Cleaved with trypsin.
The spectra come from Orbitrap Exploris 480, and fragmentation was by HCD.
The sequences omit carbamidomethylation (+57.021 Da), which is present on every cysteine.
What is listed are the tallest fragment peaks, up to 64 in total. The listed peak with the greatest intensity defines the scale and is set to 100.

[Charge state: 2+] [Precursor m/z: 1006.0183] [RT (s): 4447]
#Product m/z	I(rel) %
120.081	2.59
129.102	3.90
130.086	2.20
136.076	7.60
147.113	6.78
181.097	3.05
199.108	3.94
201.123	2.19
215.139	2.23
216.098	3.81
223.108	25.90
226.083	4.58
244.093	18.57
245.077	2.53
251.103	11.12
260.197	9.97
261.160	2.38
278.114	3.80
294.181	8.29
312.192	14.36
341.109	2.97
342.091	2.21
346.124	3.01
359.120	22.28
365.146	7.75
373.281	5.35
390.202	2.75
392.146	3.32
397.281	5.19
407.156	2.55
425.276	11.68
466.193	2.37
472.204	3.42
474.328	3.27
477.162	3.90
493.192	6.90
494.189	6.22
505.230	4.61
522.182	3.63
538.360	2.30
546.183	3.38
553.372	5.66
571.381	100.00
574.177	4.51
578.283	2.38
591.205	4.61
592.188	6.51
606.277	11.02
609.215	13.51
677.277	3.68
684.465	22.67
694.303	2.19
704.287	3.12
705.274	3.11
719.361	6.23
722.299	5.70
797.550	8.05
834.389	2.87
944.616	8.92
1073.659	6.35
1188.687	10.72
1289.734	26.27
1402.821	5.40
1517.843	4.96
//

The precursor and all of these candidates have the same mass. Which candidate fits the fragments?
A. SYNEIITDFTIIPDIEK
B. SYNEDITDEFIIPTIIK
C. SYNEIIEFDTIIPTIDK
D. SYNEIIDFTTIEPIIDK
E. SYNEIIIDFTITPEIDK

B, sequence SYNEDITDEFIIPTIIK. Matched b and y ions stand at 5 for A, 18 for B, 5 for C, 5 for D and 5 for E.

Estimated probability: 99%
Fragment assignments:
mz,ion
120.08,imm F
129.10,y1-H2O
130.09,y1-NH3
136.08,imm Y
147.11,y1
181.10,int. PT-H2O
199.11,int. PT
215.14,int. IT
216.10,int. NE-CO
223.11,a2
226.08,int. NE-H2O
244.09,int. NE
245.08,int. ED
251.10,b2
260.20,y2
261.16,int. FI
278.11,int. YN
294.18,int. IPT-H2O
312.19,int. IPT
341.11,int. NED-H2O
346.12,int. TDE
359.12,int. NED
365.15,b3
373.28,y3
390.20,int. EFI
392.15,int. DEF
407.16,int. YNE
425.28,int. IIPT
466.19,a4
472.20,int. NEDI
474.33,y4
477.16,b4-NH3
493.19,int. TDEF
494.19,b4
505.23,int. DEFI
522.18,int. YNED
553.37,y5-H2O
571.38,y5
591.21,b5-H2O
592.19,b5-NH3
609.22,b5
684.47,y6
694.30,a6
704.29,b6-H2O
705.27,b6-NH3
722.30,b6
797.55,y7
944.62,y8
1073.66,y9
1188.69,y10
1289.73,y11
1402.82,y12
1517.84,y13